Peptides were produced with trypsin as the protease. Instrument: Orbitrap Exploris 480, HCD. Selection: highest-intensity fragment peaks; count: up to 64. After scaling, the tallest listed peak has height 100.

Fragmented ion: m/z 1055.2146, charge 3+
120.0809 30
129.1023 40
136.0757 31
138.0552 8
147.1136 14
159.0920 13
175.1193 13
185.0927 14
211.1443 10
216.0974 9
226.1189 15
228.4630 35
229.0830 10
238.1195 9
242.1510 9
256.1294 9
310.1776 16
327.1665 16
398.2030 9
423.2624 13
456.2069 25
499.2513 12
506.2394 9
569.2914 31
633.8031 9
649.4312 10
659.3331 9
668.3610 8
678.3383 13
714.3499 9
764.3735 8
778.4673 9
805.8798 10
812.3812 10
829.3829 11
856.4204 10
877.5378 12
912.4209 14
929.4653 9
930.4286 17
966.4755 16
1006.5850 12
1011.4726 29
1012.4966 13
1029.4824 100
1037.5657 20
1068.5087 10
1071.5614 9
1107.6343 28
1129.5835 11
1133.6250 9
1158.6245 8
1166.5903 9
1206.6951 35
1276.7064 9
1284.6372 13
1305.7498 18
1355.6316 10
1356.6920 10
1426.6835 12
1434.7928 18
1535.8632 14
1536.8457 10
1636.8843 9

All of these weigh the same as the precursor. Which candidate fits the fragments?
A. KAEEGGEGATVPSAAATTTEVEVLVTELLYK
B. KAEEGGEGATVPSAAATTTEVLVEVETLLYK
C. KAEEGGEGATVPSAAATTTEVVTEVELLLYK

Candidate C, KAEEGGEGATVPSAAATTTEVVTEVELLLYK. b and y ions that find a matching peak: 15 for A, 15 for B and 20 for C.

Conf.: confident, 99%
Fragment ions: 147.11 [y1+], 310.18 [y2+], 423.26 [y3+], 649.43 [y5+], 778.47 [y6+], 877.54 [y7+], 1006.59 [y8+], 1107.63 [y9+], 1206.70 [y10+], 1305.75 [y11+], 1434.79 [y12+], 1535.86 [y13+], 1636.88 [y14+], 829.38 [b9+], 930.43 [b10+], 1029.48 [b11+], 1355.63 [b15+], 678.34 [b15++], 1426.68 [b16+], 764.37 [b17++], 129.10 [y1-H2O+], 912.42 [b10-H2O+], 1011.47 [b11-H2O+], 506.24 [b11-H2O++], 633.80 [b14-H2O++], 805.88 [b18-H2O++], 856.42 [b19-H2O++], 185.09 [internal-PS], 238.12 [internal-PSA-H2O], 256.13 [internal-PSA], 327.17 [internal-PSAA], 398.20 [internal-PSAAA], 499.25 [internal-PSAAAT], 136.08 [imm. Y]